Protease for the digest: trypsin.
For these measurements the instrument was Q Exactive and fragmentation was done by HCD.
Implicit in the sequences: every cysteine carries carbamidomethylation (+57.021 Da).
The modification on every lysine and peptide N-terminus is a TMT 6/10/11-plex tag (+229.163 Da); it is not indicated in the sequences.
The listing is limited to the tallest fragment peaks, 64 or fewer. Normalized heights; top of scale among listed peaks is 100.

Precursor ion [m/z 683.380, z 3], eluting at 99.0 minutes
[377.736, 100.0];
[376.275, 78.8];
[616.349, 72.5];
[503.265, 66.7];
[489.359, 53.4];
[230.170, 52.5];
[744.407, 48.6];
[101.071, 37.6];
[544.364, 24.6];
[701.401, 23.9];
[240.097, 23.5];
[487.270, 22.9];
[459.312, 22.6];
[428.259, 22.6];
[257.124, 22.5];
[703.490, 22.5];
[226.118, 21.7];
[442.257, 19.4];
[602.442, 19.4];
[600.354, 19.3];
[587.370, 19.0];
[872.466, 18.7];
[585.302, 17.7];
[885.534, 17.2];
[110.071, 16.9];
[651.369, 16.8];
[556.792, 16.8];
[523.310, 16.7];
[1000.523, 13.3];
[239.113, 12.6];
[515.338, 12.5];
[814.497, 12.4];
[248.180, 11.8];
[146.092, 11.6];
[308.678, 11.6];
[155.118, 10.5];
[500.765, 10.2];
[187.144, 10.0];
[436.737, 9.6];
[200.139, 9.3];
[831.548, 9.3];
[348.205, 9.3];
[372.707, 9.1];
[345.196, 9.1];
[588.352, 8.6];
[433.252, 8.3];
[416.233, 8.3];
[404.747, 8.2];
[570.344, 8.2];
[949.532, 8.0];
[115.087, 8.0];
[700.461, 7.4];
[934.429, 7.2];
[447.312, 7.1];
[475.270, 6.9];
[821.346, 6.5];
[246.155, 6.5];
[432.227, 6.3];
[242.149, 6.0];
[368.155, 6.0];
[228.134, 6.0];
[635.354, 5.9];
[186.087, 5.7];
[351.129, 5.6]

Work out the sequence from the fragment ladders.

A precursor at m/z 683.380 with charge 3+ means a neutral mass of 2047.118 Da.

y series, reading in from the C-terminus, initial value water plus a proton (19.018):
y1 376.275: +357.257 = K(+229.16)
y2 523.310: +147.035 = M(+15.99)
y3 651.369: +128.059 = Q
y ion 949.532: +298.163 = a gap, left open
Mass difference, last y ion to MH+: 1098.59 = a gap, left open

b series, read from the N-terminus, starting from a proton (1.007):
b1 345.196: +344.189 = D with the terminal +229.16
b2 432.227: +87.031 = S
b3 503.265: +71.038 = A
b4 616.349: +113.084 = L/I
b5 744.407: +128.058 = Q
b6 872.466: +128.059 = Q
b7 1000.523: +128.057 = Q

Across the two ladders, b 1000.523 to the complement of y 949.532: 99.08 = V

Partial sequence: DSALQQQV[gap 298.163]QM[+15.9949]K. Mass does not tell L from I, so L stands for either.

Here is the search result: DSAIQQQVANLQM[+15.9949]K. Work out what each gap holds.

298.163: ANL, 298.164 by calculation
Peptide mass: 2047.114 Da (calculated).

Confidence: 99%
Peak annotations: Imm-Q at 101.071; tag ion at 230.170; b1 at 345.196; y1 at 376.275; b2 at 432.227; y2-CH4SO at 459.312; y6++ at 475.270; b3 at 503.265; y2 at 523.310; y3-CH4SO at 587.370; a4 at 588.352; b4 at 616.349; y3 at 651.369; b5 at 744.407; y5-CH4SO at 814.497; b6 at 872.466; y6-CH4SO at 885.534; y6 at 949.532; b7 at 1000.523